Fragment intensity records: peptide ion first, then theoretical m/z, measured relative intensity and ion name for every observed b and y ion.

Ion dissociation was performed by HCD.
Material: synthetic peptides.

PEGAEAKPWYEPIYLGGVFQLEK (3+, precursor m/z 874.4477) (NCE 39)
147.11 48 y1
227.10 100 b2
355.16 37 b4
389.24 29 y3
484.20 33 b5
517.30 16 y4
555.24 30 b6
664.37 42 y5
678.32 17 b12 2+
683.34 29 b7
780.39 18 b8
820.46 14 y7
877.48 55 y8
990.56 29 y9
1153.63 26 y10
1262.64 15 y22 2+
1363.76 14 y12

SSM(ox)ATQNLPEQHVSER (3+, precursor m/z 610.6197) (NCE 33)
175.07 8 b2
175.12 9 y1
304.16 2 y2
314.16 5 y5 2+
322.11 16 b3
378.19 4 y6 2+
391.19 22 y3
393.14 7 b4
442.71 2 y7 2+
490.26 16 y4
491.24 75 y8 2+
494.19 4 b5
547.78 17 y9 2+
604.80 10 y10 2+
622.25 1 b6
627.32 22 y5
668.83 8 y11 2+
719.36 19 y12 2+
736.29 4 b7
754.88 17 y13 2+
755.38 24 y6
828.39 4 y14 2+
849.38 3 b8
884.42 8 y7
981.47 100 y8
1094.56 7 y9
1208.60 9 y10
1336.66 1 y11

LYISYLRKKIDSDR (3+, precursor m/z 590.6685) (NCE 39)
175.12 100 y1
277.15 38 b2
290.15 3 y2
367.20 1 y6 2+
377.18 74 y3
431.24 1 y7 2+
477.27 2 b4
492.20 10 y4
509.29 3 y8 2+
565.84 7 y9 2+
605.29 12 y5
647.37 13 y10 2+
690.88 78 y11 2+
733.38 11 y6
747.43 88 y12 2+
828.96 35 y13 2+
861.48 14 y7

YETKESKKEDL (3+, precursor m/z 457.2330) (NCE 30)
132.10 11 y1
247.13 6 y2
293.11 22 b2
326.15 1 b5 2+
360.20 23 y6 2+
376.17 1 y3
394.16 1 b3
424.72 2 y7 2+
488.77 17 y8 2+
497.76 2 b8 2+
504.27 10 y4
522.26 2 b4
539.29 100 y9 2+
562.29 5 b9 2+
603.81 69 y10 2+
619.80 15 b10 2+
632.36 4 y5
651.30 5 b5
719.39 11 y6
848.44 19 y7
866.43 1 b7
976.53 3 y8

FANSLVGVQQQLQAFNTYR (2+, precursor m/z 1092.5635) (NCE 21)
175.12 22 y1
219.11 2 b2
333.16 9 b3
338.18 16 y2
420.19 9 b4
439.23 23 y3
533.27 36 b5
553.27 54 y4
632.34 59 b6
689.36 13 b7
700.34 41 y5
771.38 77 y6
776.90 2 y13 2+
788.43 36 b8
826.43 13 y14 2+
882.97 6 y15 2+
899.44 50 y7
916.49 16 b9
926.49 6 y16 2+
983.51 9 y17 2+
1012.52 26 y8
1044.55 13 b10
1140.58 25 y9
1172.61 12 b11
1268.64 37 y10
1285.69 17 b12
1396.70 73 y11
1413.75 16 b13
1484.79 11 b14
1495.77 12 y12
1552.79 100 y13
1631.85 12 b15
1651.86 31 y14
1745.90 5 b16
1764.94 3 y15
1846.94 3 b17
1851.97 1 y16